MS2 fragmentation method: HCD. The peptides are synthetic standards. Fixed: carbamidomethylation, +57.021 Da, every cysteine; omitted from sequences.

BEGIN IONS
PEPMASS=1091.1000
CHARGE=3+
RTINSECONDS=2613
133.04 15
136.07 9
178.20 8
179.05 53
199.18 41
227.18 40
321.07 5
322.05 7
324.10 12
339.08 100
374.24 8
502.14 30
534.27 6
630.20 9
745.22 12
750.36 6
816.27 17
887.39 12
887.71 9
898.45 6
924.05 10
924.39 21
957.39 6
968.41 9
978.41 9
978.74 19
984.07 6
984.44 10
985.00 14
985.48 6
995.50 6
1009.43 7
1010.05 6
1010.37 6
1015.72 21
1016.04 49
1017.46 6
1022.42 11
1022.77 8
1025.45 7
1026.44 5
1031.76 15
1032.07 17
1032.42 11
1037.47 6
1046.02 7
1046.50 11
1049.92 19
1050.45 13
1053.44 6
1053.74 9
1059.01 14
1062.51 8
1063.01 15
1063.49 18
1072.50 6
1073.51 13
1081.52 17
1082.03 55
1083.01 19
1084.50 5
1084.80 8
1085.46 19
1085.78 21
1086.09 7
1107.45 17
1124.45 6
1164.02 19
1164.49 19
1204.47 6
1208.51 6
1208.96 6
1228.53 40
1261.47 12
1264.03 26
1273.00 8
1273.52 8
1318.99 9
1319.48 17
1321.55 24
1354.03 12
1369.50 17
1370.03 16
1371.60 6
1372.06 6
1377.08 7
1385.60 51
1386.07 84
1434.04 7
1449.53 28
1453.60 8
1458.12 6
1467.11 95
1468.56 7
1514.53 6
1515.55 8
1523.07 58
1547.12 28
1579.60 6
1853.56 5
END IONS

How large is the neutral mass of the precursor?
Neutral mass = 3 × (m/z − 1.00728) = 3270.278 Da.

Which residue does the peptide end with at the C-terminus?
C (cysteine).

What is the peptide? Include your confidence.
ILFCTDNCPDHGDRSFYDLEADQYCC (99%)

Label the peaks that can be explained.
133.04 C(cam) immonium, 136.07 Y immonium, 179.05 y1, 199.18 a2, 227.18 b2, 321.07 y2-H2O, 324.10 int(YC), 339.08 y2, 374.24 b3, 502.14 y3, 534.27 b4, 630.20 y4, 745.22 y5, 750.36 b6, 816.27 y6, 968.41 b16++, 1049.92 b17++, 1107.45 b18++, 1124.45 y18++, 1204.47 y19++, 1228.53 b20++, 1261.47 y20++, 1264.03 b21++, 1318.99 y21++, 1321.55 b22++, 1369.50 y22++, 1377.08 b23-NH3++, 1385.60 b23++, 1449.53 y23++, 1458.12 b24-H2O++, 1467.11 b24++, 1514.53 y24-NH3++, 1523.07 y24++, 1547.12 b25++, 1579.60 y25++

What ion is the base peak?
m/z 339.08 is due to y2, that is, the last 2 residues (CC), charge 1+.